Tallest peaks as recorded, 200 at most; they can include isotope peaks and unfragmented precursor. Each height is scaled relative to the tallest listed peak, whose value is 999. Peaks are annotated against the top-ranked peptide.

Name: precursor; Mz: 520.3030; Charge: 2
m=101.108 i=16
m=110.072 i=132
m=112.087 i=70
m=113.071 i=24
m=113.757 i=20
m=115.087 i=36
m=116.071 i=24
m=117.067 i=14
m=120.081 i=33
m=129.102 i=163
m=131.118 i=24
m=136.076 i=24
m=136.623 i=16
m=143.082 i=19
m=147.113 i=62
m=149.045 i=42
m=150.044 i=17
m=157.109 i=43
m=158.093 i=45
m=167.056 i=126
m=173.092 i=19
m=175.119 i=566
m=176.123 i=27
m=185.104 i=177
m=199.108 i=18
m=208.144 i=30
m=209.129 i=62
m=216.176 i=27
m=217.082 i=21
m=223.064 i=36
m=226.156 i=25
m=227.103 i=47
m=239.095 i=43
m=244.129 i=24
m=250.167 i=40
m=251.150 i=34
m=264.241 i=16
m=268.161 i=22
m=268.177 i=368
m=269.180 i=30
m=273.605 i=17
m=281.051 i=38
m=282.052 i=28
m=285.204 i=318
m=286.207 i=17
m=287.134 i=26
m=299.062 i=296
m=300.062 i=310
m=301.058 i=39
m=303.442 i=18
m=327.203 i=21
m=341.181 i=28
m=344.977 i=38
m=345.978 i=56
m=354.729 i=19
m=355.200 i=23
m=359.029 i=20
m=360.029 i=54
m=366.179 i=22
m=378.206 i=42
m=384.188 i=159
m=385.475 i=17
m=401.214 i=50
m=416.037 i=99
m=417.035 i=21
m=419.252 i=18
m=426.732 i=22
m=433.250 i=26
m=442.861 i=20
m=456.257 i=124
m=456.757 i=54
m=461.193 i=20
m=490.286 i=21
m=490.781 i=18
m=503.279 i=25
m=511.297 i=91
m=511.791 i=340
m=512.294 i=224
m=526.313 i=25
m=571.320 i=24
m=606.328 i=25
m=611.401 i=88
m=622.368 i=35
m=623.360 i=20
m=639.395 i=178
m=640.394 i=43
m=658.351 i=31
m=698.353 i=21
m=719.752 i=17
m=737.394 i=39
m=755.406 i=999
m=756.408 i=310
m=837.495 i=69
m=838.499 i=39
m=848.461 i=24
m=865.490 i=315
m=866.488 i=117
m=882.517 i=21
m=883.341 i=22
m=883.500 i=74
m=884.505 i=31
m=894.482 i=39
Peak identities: a1 = 101.108, Imm-R-NH3 = 112.087, y1-H2O = 157.109, y1-NH3 = 158.093, y1 = 175.119, y1 isotope = 176.123, PE-CO internal = 199.108, PE internal = 227.103, b2-NH3 = 268.177, b2-NH3 isotope = 269.180, b2 = 285.204, b2 isotope = 286.207, y2-NH3 = 287.134, PSGI internal = 355.200, y7++ = 378.206, y3-NH3 = 384.188, y3 = 401.214, b8++ = 433.250, y8++ = 456.257, y8++ isotope = 456.757, precursor-H2O++ = 511.297, precursor-NH3++ = 511.791, precursor-NH3++ isotope = 512.294, b5 = 526.313, y5 = 571.320, a6 = 611.401, b6-NH3 = 622.368, b6 = 639.395, b6 isotope = 640.394, y6 = 658.351, y7-H2O = 737.394, y7 = 755.406, y7 isotope = 756.408, a8 = 837.495, a8 isotope = 838.499, b8-NH3 = 848.461, b8 = 865.490, b8 isotope = 866.488, y8-NH3 = 894.482
Candidates:
1. KRPSGIPER | 99%
PTMs: none; Elemental formula: C44H78N16O13; Calculated monoisotopic mass: 1038.5934 Da; Precursor mass error: -1.9 ppm; Matched intensity: 64%; Cleavages seen: 7 of 8; Cleavage: one end was not made by the enzyme; Residues whose order the peaks leave open: P7-E8

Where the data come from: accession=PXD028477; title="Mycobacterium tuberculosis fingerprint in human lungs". Organisms in this study: Homo sapiens and Mycobacterium tuberculosis H37Rv. Experimental condition: material: exhaled breath condensate; extract: total protein, trypsin digest. Digestion of the proteins employed trypsin. The peptides were measured on Q Exactive HF-X.